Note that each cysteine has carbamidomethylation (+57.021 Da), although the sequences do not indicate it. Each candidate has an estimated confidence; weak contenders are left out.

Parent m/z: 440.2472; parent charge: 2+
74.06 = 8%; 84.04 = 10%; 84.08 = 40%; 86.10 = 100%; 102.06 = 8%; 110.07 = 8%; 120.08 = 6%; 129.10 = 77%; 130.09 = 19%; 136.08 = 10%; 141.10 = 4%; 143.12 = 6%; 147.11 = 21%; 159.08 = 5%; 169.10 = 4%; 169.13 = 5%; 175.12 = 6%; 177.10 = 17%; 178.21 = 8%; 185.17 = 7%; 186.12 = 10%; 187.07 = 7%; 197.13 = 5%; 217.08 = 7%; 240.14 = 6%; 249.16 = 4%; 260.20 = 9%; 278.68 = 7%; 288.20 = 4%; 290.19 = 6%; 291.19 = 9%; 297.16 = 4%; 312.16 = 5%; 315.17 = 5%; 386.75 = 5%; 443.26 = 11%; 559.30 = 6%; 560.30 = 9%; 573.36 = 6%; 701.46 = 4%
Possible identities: not identified

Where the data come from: Sample species: Borreliella burgdorferi. Recorded for this sample: run type: fraction series; strain: B31-5A4; extract: total proteome, high pH reversed-phase fractionation; fraction: fraction 10.